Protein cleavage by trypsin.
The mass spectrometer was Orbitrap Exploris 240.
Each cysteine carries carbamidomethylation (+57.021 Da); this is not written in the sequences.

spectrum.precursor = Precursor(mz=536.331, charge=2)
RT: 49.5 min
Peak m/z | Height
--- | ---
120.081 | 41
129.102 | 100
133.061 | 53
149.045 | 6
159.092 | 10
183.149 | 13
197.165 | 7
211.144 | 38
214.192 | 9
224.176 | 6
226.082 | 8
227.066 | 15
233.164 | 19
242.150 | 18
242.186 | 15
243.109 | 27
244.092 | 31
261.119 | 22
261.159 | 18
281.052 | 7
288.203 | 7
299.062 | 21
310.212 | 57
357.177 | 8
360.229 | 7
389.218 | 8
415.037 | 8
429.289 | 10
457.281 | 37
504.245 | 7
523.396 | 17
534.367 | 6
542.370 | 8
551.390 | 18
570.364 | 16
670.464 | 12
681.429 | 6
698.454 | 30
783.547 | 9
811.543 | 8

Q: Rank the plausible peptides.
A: KIPLVFLQN
Estimated probability: 0.99
Close rivals: none

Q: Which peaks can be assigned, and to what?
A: 120.081: imm. F | 133.061: y1 | 214.192: a2 | 224.176: b2-H2O | 242.186: b2 | 243.109: y2-H2O | 244.092: y2-NH3 | 261.119: y2 | 310.212: int. PLV | 357.177: y3-NH3 | 360.229: int. LVF | 389.218: int. FLQ | 457.281: int. PLVF | 504.245: y4-NH3 | 523.396: a5 | 534.367: b5-NH3 | 551.390: b5 | 570.364: int. PLVFL | 670.464: a6 | 681.429: b6-NH3 | 698.454: b6 | 783.547: a7 | 811.543: b7

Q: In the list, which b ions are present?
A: b2, b5, b6 and b7.

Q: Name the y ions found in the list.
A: y1 and y2.

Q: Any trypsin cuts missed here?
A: Missed after K1; count 1.

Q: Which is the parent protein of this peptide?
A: Propionyl CoA carboxylase beta subunit (lpg1827, Q5ZUH1, Legionella pneumophila), residues 367 to 375.